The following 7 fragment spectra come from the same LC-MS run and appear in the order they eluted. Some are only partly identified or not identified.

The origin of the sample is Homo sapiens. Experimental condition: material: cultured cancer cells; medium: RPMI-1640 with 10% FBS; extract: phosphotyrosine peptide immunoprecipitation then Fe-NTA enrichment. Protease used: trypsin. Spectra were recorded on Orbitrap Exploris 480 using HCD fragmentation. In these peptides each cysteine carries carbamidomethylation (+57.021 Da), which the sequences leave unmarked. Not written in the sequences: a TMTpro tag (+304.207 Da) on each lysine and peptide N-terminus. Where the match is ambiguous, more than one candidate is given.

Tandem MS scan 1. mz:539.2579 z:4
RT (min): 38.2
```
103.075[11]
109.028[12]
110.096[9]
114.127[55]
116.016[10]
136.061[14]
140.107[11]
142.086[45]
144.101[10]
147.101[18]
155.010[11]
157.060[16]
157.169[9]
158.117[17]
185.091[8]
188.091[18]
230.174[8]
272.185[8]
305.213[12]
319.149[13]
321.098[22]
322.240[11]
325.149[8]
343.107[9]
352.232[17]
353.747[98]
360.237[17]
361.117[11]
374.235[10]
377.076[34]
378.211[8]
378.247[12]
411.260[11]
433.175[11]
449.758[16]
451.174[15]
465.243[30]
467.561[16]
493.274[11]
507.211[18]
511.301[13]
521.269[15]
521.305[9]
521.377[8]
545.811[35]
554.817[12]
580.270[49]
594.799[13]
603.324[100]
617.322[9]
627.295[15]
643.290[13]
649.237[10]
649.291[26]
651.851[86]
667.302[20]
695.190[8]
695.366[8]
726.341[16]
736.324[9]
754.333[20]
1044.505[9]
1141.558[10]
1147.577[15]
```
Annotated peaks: 185.09 int(SP), 305.21 intact tag, 353.75 y(3)++, 411.26 y(4)++, 465.24 b(1), 467.56 y(9)+++, 511.30 y(6)++, 545.81 y(7)-H3PO4++, 580.27 b(2), 594.80 y(7)++, 603.32 y(8)-H3PO4++, 649.29 b(3)-H2O, 651.85 y(9)-H3PO4++, 667.30 b(3), 695.19 int(PDS[+79.9663]AED), 695.37 y(10)-H3PO4++, 726.34 a(4), 736.32 b(4)-H2O, 754.33 b(4)
Best hit: CDSSPDS[+79.9663]AEDVRK, probability 0.99
Modified residues: phosphorylation on S7 | Molecular formula: C72[13C]14H143N20[15N]4O35PS

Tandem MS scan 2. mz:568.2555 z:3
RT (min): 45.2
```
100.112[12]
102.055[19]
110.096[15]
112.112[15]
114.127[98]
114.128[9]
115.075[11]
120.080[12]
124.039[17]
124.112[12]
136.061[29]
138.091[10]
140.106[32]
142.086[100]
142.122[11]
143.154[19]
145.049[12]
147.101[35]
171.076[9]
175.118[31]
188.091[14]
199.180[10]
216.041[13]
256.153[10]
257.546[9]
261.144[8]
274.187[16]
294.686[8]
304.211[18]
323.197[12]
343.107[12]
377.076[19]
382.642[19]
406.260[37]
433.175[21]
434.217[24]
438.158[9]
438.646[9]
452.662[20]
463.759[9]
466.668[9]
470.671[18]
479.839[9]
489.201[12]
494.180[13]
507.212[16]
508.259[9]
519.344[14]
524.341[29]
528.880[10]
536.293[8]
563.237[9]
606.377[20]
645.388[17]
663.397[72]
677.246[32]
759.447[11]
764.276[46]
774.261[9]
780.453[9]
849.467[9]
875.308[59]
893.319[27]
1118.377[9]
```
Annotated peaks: 102.06 immonium E, 175.12 y(1), 216.04 immonium Y(ph), 274.19 y(2), 382.64 y(5)++, 406.26 b(1), 434.22 y(3), 438.16 y(6)-H2O++, 438.65 y(6)-NH3++, 519.34 b(2), 606.38 b(3), 645.39 b(4)-H2O, 663.40 b(4), 677.25 y(4), 764.28 y(5), 875.31 y(6)-H2O, 893.32 y(6)
Best hit: TLSGM[+15.9949]ESY[+79.9663]CVR, probability 0.99
Modified residues: oxidation on M5 and phosphorylation on Y8 | Molecular formula: C61[13C]7H113N16[15N]2O26PS2 | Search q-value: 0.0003 | Protein: T-complex protein 1 subunit delta (CCT4, P50991)

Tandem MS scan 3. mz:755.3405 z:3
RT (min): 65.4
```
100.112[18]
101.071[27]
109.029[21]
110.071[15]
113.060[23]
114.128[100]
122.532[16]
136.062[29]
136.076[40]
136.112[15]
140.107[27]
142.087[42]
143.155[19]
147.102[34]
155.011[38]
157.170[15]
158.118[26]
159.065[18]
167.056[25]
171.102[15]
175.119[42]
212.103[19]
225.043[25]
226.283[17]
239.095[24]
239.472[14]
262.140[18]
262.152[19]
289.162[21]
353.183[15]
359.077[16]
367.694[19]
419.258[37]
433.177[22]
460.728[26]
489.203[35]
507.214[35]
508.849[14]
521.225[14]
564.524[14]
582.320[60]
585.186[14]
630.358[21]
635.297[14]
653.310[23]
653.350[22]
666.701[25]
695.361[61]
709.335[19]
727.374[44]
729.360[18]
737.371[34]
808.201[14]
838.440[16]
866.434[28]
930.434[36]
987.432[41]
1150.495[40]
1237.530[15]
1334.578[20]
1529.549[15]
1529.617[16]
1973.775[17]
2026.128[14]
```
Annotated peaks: 136.08 immonium Y, 175.12 y(1), 289.16 y(2), 419.26 b(1), 582.32 b(2), 630.36 y(5), 729.36 b(3), 866.43 b(5)-CH4SO, 930.43 b(5), 987.43 y(7), 1150.50 y(8), 1237.53 y(9), 1334.58 y(10)
Best hit: NYM[+15.9949]SNPSYNY[+79.9663]EIVNR, probability 0.98
Modified residues: oxidation on M3 and phosphorylation on Y10 | Molecular formula: C89[13C]7H144N23[15N]2O34PS | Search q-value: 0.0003 | Protein: Cytoplasmic dynein 1 heavy chain 1 (DYNC1H1, Q14204)

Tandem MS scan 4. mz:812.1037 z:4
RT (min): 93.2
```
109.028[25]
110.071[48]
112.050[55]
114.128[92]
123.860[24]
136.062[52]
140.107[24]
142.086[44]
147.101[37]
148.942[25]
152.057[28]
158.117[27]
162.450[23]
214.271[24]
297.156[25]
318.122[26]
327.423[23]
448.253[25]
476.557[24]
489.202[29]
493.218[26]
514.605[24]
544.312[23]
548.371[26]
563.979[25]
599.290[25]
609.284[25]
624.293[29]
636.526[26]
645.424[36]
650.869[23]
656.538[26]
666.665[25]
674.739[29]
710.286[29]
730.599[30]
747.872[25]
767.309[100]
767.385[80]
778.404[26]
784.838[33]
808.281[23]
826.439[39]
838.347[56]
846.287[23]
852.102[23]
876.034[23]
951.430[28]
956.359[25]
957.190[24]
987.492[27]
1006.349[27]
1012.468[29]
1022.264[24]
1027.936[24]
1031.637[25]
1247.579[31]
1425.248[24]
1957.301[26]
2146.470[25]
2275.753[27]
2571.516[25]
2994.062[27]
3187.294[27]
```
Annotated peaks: 318.12 y(2)-NH3, 624.29 y(14)++, 710.29 y(7), 767.31 y(8), 767.39 b(5), 838.35 y(9), 951.43 y(10), 1247.58 y(14)
Best hit: SSSSNLGADDGY[+79.9663]MPMTPGAALAGSGSGSCR, probability 0.60

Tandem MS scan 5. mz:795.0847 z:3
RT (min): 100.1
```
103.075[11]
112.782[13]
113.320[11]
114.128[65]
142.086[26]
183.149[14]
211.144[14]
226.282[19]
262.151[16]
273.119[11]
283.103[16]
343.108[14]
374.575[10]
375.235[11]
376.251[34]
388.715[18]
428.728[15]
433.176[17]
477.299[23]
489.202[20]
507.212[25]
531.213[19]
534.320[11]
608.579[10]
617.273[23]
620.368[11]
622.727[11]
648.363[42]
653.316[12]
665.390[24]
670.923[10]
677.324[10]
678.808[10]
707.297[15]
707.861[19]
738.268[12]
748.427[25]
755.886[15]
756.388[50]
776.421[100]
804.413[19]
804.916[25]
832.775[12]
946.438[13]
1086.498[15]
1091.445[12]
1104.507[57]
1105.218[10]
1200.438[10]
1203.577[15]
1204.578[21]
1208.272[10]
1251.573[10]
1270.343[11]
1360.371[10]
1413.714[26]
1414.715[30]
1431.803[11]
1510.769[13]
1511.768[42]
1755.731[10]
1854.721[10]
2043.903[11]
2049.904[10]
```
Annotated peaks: 262.15 y(2), 273.12 int(TGN), 375.24 y(3), 376.25 b(1), 477.30 b(2), 534.32 b(3), 620.37 a(4), 648.36 b(4), 748.43 a(5), 755.89 y(13)++, 776.42 b(5), 804.41 y(14)++, 804.92 y(14)++ iso1, 946.44 y(7), 1086.50 y(9)-H2O, 1104.51 y(9), 1203.58 y(10), 1204.58 y(10) iso1, 1413.71 y(12), 1414.72 y(12) iso1, 1510.77 y(13)
Best hit: ATGNQPPPLVGTY[+79.9663]NTLLSR, probability 0.99
Modified residues: phosphorylation on Y13 | Molecular formula: C96[13C]7H169N26[15N]2O34P | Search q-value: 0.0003 | Protein: Discoidin, CUB and LCCL domain-containing protein 2 (DCBLD2, Q96PD2)

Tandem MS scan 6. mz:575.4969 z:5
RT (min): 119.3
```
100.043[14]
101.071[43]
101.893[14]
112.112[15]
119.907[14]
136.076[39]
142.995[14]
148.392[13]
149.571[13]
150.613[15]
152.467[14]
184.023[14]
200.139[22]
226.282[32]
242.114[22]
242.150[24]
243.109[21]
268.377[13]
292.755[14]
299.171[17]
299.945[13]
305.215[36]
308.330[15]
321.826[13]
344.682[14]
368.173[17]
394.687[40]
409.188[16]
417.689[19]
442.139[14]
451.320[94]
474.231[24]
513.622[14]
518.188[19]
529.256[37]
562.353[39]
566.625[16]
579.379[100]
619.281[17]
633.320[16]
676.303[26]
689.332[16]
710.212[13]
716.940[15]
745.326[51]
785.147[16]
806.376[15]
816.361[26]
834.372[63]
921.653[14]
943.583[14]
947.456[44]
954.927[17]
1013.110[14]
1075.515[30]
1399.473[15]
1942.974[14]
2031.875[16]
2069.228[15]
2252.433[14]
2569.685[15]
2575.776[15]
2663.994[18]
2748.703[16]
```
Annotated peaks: 101.07 immonium Q, 136.08 immonium Y, 299.17 int(AVQ), 305.22 intact tag, 451.32 y(1), 562.35 y(2)-NH3, 579.38 y(2), 619.28 b(2), 676.30 b(3), 745.33 b(4)-H2O, 806.38 a(5), 816.36 b(5)-H2O, 834.37 b(5), 947.46 b(6), 1075.52 b(7)
Best hit: Y[+79.9663]AGSALQYEDVSTAVQNLQK, probability 0.90
Modified residues: phosphorylation on Y1 | Molecular formula: C111[13C]14H200N27[15N]4O43P | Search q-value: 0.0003 | Protein: Vacuolar protein sorting-associated protein VTA1 homolog (VTA1, Q9NP79)

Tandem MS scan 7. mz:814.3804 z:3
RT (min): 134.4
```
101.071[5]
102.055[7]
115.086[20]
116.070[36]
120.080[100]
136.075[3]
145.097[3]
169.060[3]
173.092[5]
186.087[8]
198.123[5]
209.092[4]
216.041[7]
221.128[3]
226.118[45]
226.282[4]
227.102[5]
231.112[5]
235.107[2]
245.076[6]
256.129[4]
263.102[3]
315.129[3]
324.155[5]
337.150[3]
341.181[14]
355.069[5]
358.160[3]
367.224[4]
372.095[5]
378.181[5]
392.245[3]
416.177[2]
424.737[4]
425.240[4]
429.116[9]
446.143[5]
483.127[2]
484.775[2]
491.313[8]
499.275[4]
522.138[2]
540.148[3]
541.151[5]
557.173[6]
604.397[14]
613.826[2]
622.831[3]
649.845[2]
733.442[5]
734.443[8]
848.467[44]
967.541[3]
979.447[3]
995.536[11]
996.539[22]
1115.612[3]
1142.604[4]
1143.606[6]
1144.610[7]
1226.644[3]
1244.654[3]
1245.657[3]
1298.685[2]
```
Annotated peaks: 101.07 immonium Q, 102.06 immonium E, 116.07 y(1), 120.08 immonium F, 136.08 immonium Y, 145.10 int(TA-CO), 173.09 int(TA), 186.09 int(GQ), 216.04 immonium Y(ph), 226.12 y(2)-H2O, 227.10 y(2)-NH3, 235.11 int(DF-CO), 245.08 int(ED), 263.10 int(DF), 315.13 int(EGQ), 324.16 y(3)-NH3, 341.18 y(3), 358.16 int(LED), 372.10 int(QY[+79.9663]), 392.25 b(1), 416.18 int(TEGQ), 429.12 int(GQY[+79.9663]), 491.31 b(2), 557.17 int(GQY[+79.9663]Q), 604.40 b(3), 733.44 b(4), 848.47 b(5), 967.54 a(6), 995.54 b(6), 1142.60 b(7), 1143.61 b(7) iso1, 1144.61 b(7) iso2
Best hit: SVLEDFFTATEGQY[+79.9663]QPQP, probability 0.60 or SVLEDFFTAT[+79.9663]EGQYQPQP, probability 0.25 or SVLEDFFT[+79.9663]ATEGQYQPQP, probability 0.15
The peaks do not settle the modification site.
Protein: Tyrosine-protein kinase Lck (LCK, P06239)